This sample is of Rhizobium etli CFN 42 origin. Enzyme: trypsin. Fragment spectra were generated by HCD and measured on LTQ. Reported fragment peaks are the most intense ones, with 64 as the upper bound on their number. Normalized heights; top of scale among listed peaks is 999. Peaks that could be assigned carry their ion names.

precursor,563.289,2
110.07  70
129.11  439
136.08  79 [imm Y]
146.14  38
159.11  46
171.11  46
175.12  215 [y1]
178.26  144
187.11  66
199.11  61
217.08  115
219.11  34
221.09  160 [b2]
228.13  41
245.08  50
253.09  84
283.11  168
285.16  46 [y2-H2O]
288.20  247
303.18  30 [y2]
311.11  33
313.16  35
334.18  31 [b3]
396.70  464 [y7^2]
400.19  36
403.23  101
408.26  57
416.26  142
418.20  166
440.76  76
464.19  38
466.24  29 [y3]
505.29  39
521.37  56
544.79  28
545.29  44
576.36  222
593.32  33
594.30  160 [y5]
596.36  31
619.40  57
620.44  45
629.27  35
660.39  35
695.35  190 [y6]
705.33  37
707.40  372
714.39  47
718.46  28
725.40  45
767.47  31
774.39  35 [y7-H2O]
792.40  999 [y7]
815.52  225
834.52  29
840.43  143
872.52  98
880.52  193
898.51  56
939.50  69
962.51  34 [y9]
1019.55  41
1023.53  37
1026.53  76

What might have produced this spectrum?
{"YGIPTGAYQR": "very strong, 99%"}

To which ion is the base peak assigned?
The ion y7 accounts for m/z 792.40: the last 7 residues (PTGAYQR), charge 1+.

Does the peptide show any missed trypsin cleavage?
No missed cleavages.